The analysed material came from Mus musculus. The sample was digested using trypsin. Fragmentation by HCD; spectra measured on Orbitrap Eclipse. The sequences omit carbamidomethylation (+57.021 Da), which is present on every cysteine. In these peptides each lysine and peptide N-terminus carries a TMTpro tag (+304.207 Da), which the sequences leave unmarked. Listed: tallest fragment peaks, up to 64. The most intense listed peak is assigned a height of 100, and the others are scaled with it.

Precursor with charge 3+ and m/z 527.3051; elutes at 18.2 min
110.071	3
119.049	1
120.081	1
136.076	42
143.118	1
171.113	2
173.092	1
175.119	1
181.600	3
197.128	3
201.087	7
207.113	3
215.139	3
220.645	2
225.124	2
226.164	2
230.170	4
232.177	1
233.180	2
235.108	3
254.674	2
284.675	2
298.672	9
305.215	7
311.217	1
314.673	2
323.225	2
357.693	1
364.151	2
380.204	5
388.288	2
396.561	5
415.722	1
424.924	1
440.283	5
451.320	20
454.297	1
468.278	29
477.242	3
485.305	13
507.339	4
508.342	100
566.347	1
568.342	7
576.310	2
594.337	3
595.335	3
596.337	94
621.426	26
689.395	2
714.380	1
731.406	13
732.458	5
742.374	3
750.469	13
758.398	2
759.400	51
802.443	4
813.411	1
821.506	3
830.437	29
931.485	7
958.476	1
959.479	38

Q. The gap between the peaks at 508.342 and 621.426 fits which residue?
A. Between the peaks lies a gap of 113.084, matching leucine or isoleucine (L/I), for which the residue mass is 113.084.

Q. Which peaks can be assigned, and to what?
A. [(136.076, "immonium Y"), (143.118, "int(LG-CO)"), (171.113, "int(LG)"), (173.092, "int(AE-CO)"), (201.087, "int(AE)"), (207.113, "int(YA-CO)"), (226.164, "y1²⁺"), (235.108, "int(YA)"), (254.674, "y2²⁺"), (305.215, "whole tag"), (311.217, "y3²⁺"), (364.151, "int(YAE)"), (440.283, "a1"), (451.320, "y1"), (468.278, "b1"), (508.342, "y2"), (568.342, "a2"), (596.337, "b2"), (621.426, "y3"), (731.406, "a3"), (732.458, "y4-H2O"), (742.374, "b3-NH3"), (750.469, "y4"), (759.400, "b3"), (802.443, "a4"), (813.411, "b4-NH3"), (821.506, "y5"), (830.437, "b4"), (931.485, "a5"), (959.479, "b5")]

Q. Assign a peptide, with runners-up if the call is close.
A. YQYAELGK (high)